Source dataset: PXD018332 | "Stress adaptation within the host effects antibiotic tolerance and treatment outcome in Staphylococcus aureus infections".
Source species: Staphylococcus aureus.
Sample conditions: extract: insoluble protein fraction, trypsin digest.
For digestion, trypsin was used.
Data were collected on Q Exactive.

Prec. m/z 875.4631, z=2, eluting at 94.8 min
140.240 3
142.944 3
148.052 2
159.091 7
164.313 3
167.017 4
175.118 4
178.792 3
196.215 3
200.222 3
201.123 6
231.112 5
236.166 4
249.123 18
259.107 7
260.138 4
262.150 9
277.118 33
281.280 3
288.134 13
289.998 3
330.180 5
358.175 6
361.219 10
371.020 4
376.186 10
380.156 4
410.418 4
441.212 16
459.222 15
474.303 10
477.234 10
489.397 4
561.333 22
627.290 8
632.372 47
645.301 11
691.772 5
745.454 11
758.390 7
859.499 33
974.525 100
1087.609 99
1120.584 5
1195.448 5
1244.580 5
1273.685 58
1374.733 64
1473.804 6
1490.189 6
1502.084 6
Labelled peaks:
159.091 immonium W
175.118 y(1)
201.123 internal VT
249.123 a(2)
259.107 b(2)-H2O
260.138 internal TW-CO
262.150 y(2)
277.118 b(2)
288.134 internal TW
358.175 b(3)-H2O
361.219 y(3)
376.186 b(3)
459.222 b(4)-H2O
474.303 y(4)
477.234 b(4)
561.333 y(5)
632.372 y(6)
645.301 b(5)-H2O
745.454 y(7)
758.390 b(6)-H2O
859.499 y(8)
974.525 y(9)
1087.609 y(10)
1273.685 y(11)
1374.733 y(12)
1473.804 y(13)
First choice: EFVTWLDNIASIVSR
Probability correct: 99%
Modified residues: none
Chemical formula: C80H124N20O24
Precursor mass error: +1.1 ppm
Intensity explained: 84%
Cleavages seen: 13 of 14
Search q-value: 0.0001
Order taken from the database: E1-F2